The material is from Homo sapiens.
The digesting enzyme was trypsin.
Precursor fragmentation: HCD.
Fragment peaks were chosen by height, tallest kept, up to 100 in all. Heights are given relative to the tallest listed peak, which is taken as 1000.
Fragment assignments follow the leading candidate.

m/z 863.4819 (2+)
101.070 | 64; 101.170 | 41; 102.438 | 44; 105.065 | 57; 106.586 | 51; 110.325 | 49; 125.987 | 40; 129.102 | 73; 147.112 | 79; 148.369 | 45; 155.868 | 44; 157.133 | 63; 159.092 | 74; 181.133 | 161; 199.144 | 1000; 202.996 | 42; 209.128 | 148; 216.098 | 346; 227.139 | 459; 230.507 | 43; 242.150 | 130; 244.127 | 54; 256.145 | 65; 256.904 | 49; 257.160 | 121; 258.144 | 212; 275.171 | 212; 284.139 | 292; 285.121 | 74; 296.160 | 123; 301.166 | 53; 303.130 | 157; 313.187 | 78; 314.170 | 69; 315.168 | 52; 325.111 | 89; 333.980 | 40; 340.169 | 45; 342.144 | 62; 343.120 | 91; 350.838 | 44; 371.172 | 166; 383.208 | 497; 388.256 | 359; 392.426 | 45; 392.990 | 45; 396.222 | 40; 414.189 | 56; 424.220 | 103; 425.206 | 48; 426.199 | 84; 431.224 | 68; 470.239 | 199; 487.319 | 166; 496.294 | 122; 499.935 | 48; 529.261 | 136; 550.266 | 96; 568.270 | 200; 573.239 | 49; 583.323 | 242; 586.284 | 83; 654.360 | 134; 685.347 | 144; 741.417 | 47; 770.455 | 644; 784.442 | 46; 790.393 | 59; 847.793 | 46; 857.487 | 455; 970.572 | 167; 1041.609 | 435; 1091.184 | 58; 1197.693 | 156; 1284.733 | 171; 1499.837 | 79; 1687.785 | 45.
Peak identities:
y1 +K: 147.112
y2 +Q: 275.171
y3 +I: 388.256
y4 +V: 487.319
y6 +PW: 770.455
y7 +S: 857.487
y8 +L: 970.572
y9 +A: 1041.609
y11 +GV: 1197.693
y12 +S: 1284.733
y14 +SQ: 1499.837
b2 +[Acetyl]-AI: 227.139
b3 +S: 314.170
b5 +QS: 529.261
b6 +G: 586.284
b7 +V: 685.347
y1-H2O: 129.102
y2-H2O: 257.160
y2-NH3: 258.144
y14-H2O^2+: 741.417
b2-H2O: 209.128
b3-H2O: 296.160
b4-H2O: 424.220
b4-NH3: 425.206
b6-H2O: 568.270
a2: 199.144
internal-SQ: 216.098
internal-IQ: 242.150
internal-SGV: 244.127
internal-PW-CO: 256.145
internal-PW: 284.139
internal-SQS-H2O: 285.121
internal-SQS: 303.130
internal-SGVA: 315.168
internal-SPW: 371.172
internal-PWV: 383.208
internal-SPWV: 470.239
internal-PWVI: 496.294
imm. Q: 101.070
imm. W: 159.092
Assignment: [Acetyl]-AISQSGVALSPWVIQK, 0.99
Modified residues: acetylation on the N-terminus
Formula: C79H128N20O23
Calculated mass: 1724.9461 Da
Share of listed intensity explained: 77%
Bonds covered: 13 of 15
Source protein: Bile salt-activated lipase (CEL, P19835)
Location: 236-251
Protein's organism: Homo sapiens